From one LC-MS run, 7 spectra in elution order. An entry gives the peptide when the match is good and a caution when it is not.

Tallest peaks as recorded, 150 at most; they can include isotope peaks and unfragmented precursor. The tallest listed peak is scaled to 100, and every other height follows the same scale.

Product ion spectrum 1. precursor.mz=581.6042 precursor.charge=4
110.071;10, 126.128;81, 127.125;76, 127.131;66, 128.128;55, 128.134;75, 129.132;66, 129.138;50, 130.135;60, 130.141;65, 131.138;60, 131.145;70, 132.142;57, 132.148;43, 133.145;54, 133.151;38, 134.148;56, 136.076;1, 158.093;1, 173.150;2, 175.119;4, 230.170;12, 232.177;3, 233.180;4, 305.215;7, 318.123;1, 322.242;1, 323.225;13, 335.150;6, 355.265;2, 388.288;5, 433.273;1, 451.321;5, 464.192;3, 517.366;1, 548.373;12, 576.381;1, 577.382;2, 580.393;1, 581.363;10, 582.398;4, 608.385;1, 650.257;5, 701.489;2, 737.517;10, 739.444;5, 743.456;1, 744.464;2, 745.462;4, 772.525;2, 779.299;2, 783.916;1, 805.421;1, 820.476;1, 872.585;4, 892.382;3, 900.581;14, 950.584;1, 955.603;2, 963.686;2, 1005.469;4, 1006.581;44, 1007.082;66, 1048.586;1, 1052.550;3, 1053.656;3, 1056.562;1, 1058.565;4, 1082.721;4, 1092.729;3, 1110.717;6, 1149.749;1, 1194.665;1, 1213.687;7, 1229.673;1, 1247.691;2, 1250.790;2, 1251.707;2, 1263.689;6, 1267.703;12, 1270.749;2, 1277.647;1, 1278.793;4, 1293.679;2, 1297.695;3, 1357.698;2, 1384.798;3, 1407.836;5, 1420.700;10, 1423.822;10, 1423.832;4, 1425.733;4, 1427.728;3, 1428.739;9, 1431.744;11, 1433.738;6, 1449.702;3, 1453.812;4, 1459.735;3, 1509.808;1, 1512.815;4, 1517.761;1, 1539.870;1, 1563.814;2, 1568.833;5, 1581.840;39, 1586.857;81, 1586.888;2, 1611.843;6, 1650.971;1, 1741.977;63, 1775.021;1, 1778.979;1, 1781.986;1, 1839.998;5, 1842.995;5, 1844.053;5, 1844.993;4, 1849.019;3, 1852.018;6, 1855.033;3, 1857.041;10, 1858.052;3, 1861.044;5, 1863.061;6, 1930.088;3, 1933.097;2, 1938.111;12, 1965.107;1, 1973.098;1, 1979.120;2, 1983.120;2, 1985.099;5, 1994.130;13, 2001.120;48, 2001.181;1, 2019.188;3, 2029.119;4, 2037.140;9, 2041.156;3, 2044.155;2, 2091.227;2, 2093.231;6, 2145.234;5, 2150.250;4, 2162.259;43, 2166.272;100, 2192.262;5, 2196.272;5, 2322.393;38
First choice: no peptide assigned
Part of the spectrum fits: [TMTpro]-K[TMTpro]LLEGEEC[Carbamidomethyl]R [z=3] - y1 175.119, y2 335.150, y3 464.192, y5 650.257, y6 779.299, y7 892.382, b3 963.686, y8 1005.469, b4 1092.729, b5 1149.749, b6 1278.793, b7 1407.836

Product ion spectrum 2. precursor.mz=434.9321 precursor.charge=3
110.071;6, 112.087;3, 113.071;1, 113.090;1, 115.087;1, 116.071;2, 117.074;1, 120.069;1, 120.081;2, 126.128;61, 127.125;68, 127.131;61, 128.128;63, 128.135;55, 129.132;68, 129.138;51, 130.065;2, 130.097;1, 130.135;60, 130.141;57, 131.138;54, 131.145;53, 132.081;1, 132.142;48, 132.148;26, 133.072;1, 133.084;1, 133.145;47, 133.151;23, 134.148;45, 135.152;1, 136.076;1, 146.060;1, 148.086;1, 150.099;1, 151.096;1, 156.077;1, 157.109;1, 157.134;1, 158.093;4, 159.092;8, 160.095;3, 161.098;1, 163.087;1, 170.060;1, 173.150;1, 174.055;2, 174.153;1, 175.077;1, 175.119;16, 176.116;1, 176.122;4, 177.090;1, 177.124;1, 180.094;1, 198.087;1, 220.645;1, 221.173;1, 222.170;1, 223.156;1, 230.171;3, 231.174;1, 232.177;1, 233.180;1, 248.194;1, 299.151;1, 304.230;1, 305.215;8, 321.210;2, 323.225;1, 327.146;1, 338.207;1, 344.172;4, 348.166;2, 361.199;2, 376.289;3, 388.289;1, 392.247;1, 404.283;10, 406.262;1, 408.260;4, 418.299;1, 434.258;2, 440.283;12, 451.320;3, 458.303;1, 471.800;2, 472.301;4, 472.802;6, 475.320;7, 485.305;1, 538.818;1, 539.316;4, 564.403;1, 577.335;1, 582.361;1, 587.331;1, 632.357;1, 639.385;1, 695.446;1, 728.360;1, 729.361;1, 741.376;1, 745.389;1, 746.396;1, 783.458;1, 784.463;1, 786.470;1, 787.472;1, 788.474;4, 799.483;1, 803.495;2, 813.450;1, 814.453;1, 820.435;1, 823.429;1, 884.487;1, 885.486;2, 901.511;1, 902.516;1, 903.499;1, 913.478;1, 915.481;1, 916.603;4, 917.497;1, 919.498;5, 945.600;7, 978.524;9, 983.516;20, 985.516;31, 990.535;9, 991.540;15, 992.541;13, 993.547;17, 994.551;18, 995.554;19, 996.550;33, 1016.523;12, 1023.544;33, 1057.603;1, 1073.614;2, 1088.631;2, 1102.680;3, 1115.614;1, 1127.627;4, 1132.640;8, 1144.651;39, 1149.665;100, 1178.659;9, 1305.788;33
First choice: unknown

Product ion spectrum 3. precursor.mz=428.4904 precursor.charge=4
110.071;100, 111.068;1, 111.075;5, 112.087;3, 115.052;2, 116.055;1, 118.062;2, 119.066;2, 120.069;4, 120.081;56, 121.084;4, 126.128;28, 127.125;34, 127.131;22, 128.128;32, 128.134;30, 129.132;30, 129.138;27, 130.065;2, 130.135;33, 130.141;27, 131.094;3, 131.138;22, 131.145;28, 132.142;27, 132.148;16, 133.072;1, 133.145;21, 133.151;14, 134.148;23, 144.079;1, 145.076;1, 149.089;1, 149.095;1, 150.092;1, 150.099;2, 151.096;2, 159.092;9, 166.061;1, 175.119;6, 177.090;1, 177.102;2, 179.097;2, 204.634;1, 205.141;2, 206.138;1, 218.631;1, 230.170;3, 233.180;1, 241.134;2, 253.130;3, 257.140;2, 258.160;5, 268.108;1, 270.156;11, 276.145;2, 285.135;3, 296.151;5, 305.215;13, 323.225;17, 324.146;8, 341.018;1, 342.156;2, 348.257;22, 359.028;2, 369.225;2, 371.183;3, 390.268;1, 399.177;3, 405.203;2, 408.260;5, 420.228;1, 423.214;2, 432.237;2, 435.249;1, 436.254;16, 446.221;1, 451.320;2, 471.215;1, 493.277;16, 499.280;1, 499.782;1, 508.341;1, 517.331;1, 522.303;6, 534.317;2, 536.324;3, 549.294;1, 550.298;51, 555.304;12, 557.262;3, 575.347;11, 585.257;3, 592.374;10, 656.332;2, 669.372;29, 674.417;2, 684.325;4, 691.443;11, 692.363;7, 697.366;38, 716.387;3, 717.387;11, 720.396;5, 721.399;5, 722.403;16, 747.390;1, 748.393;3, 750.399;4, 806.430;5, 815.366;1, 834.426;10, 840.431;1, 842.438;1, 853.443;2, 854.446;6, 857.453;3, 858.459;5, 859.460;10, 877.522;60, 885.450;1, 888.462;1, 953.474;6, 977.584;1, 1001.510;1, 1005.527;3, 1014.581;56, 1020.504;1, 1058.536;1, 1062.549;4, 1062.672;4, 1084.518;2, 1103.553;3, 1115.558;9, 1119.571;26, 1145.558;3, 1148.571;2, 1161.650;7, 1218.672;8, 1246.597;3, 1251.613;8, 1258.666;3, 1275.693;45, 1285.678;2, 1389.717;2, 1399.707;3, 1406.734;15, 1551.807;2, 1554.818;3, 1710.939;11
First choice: not identified

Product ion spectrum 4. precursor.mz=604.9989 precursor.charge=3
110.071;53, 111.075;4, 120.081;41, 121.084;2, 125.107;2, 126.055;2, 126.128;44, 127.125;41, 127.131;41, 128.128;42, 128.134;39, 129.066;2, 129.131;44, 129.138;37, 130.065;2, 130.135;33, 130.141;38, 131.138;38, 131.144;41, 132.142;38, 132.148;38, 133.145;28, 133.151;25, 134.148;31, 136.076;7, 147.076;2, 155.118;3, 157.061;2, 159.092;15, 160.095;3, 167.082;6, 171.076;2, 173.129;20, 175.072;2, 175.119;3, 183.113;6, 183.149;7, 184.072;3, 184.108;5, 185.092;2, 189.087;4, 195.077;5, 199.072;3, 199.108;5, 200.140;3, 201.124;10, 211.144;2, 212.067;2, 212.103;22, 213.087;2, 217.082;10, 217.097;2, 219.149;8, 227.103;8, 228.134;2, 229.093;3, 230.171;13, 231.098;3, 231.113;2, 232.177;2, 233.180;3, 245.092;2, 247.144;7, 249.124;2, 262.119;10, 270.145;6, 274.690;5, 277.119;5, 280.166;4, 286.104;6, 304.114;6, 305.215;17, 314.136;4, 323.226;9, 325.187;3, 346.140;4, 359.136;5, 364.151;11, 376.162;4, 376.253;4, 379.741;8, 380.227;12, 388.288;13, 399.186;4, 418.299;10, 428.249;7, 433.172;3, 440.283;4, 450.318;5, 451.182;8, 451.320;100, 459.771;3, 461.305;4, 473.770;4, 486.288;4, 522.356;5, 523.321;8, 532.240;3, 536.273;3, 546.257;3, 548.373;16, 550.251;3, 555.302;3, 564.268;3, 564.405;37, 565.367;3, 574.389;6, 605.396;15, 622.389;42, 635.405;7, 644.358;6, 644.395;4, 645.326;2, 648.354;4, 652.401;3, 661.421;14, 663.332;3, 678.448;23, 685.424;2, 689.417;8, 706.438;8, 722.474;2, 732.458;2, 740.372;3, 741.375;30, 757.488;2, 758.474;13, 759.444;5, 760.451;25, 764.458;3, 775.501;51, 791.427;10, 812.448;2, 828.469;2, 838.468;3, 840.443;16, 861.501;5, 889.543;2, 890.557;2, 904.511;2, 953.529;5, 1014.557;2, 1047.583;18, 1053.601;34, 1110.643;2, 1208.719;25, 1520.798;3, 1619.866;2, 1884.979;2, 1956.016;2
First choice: no confident match

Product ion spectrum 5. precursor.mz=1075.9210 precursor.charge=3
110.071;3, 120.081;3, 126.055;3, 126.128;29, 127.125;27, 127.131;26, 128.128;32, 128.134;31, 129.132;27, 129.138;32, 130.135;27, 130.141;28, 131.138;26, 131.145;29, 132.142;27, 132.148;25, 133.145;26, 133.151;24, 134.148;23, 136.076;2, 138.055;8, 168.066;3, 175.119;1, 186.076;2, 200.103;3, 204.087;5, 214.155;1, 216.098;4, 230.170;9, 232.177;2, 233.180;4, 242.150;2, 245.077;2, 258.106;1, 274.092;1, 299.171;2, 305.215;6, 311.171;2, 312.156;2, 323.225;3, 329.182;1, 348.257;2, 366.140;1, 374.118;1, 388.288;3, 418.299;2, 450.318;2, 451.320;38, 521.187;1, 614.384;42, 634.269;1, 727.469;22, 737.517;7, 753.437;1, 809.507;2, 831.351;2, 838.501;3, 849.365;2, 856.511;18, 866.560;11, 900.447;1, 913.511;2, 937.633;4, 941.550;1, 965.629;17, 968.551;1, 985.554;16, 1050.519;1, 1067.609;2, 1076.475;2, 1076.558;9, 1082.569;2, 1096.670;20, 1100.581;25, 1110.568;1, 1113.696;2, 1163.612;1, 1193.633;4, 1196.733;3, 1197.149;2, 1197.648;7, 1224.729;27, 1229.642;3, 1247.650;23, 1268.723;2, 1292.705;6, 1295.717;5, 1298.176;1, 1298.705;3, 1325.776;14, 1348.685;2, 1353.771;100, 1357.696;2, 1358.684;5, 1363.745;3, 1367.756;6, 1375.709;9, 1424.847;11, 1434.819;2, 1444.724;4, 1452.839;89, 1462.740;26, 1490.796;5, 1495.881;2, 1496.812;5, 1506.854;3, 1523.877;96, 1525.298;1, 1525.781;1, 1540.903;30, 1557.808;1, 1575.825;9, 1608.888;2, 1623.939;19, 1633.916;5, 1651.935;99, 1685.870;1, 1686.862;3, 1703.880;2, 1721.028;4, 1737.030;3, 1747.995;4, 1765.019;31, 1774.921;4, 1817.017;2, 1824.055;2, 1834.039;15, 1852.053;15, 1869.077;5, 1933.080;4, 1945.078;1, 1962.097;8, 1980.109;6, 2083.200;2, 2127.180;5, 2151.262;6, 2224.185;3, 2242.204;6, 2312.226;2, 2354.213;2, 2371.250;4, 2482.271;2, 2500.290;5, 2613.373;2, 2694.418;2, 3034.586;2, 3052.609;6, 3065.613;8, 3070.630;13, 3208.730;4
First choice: no reliable match

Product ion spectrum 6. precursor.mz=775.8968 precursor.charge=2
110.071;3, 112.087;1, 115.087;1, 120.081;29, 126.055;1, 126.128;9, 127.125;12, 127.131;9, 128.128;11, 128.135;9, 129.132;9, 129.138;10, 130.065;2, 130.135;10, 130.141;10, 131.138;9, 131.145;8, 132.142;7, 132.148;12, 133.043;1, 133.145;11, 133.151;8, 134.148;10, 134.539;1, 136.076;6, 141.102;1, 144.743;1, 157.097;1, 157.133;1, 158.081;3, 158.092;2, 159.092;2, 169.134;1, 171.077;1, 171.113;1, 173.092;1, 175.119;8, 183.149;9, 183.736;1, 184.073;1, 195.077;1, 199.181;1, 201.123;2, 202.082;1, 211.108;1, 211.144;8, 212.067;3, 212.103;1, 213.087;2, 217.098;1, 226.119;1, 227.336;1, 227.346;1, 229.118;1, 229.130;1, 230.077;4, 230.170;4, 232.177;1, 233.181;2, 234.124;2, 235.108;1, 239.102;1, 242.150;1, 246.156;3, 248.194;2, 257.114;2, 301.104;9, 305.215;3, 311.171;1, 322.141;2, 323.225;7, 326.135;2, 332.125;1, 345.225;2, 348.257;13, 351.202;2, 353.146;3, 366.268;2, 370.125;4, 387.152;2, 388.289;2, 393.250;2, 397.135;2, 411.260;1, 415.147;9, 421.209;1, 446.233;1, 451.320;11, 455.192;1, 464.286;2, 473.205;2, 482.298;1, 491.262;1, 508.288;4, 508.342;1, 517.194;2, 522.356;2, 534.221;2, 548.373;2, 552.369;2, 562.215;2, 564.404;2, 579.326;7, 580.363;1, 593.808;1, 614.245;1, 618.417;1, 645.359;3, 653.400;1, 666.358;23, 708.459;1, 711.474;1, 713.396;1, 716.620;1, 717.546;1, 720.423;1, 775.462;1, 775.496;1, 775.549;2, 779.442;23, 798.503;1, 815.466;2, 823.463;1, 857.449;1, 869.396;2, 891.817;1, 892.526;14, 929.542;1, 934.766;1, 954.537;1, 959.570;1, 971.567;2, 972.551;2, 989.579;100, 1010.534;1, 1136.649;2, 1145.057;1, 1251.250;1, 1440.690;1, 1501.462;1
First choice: not identified

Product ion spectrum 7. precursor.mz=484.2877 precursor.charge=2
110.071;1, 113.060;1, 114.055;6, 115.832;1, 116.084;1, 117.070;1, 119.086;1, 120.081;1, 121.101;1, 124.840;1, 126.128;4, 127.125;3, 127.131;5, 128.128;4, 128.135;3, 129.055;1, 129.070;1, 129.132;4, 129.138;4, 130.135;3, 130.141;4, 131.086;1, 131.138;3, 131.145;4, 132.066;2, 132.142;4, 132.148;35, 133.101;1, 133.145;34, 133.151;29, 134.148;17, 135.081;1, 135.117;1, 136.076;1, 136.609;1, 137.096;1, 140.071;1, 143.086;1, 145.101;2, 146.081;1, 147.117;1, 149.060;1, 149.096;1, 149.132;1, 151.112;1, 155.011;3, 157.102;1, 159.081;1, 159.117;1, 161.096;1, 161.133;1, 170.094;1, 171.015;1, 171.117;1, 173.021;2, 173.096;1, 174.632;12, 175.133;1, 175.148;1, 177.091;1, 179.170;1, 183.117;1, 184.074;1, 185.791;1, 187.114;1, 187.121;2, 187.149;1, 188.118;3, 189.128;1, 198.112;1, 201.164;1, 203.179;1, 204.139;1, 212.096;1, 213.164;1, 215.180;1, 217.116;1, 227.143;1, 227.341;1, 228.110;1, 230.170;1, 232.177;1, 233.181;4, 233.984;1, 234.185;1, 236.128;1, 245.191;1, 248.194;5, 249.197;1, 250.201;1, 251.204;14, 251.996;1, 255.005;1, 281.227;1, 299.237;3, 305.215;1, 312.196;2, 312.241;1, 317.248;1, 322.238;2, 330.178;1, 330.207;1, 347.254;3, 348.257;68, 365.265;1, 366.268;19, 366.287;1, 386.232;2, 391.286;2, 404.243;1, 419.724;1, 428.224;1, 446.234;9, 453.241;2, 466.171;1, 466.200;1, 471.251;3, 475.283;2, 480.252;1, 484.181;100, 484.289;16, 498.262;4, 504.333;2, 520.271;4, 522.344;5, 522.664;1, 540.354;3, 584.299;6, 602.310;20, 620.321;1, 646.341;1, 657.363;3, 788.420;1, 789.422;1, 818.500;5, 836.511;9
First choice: no reliable match

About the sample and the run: Sample organism: Rattus norvegicus. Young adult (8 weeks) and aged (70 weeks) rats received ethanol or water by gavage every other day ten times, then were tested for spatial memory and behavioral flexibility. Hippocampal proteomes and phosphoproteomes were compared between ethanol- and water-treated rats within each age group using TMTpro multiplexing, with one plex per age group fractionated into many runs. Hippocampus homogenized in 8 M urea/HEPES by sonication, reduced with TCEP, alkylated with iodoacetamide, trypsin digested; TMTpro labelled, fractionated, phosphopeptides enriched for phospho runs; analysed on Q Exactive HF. Sample conditions: material: hippocampus; time: young adult (8 weeks old at start); tmt mix: ethanol gavage and water gavage rats; fraction: 3. Enzyme used for proteolysis: trypsin. What were the spectra measured on? Q Exactive HF.